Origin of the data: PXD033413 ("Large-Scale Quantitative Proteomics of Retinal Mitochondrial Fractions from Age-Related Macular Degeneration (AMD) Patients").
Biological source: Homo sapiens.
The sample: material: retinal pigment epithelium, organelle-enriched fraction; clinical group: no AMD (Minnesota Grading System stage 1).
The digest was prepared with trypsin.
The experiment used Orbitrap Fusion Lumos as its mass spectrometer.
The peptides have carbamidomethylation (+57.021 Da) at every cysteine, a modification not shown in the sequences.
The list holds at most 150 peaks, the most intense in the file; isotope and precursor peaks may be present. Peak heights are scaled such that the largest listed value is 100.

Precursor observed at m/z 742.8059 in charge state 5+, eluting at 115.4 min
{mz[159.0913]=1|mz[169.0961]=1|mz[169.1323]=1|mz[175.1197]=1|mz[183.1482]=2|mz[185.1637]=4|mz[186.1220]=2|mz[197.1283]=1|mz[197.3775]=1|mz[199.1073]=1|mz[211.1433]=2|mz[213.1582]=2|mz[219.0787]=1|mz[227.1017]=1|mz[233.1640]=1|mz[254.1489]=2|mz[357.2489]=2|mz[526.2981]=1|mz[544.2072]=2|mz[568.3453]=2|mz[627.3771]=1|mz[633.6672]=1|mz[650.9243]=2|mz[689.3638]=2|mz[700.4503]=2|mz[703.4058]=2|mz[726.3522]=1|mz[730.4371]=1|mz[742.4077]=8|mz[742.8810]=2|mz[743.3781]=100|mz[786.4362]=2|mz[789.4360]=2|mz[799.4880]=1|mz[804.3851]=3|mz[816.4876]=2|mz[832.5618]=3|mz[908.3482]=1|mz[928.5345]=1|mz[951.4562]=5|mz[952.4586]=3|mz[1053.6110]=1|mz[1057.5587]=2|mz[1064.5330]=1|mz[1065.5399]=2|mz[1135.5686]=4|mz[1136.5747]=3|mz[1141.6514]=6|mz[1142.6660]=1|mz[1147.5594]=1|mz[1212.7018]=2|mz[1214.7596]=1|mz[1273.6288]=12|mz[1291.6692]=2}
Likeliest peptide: GKPVSVPLKPLIAVPTTSGTGSETTGVAIFDYEHLK (90%)
PTMs: none
Elemental formula: C169H273N41O52
Monoisotopic mass: 3708.9978 Da
Precursor error: -1.3 ppm
Intensity explained: 15%
Cleavages seen: 11 of 35
Measured neutral mass: 3708.993 Da
Order not fixed by the main ion series: G1-K2, P3-V6, P7-A13, P15-T25, G26-V27, E33-K36
Peaks accounted for:
169.0961 → b_2-NH3
186.1220 → b_2
526.2981 → y_4
568.3453 → b_6
650.9243 → b_13++
689.3638 → y_5
700.4503 → b_14++
804.3851 → y_6
951.4562 → y_7
952.4586 → y_7 13C
1064.5330 → y_8
1135.5686 → y_9
1136.5747 → y_9 13C
1147.5594 → y_22-NH3++
1291.6692 → y_11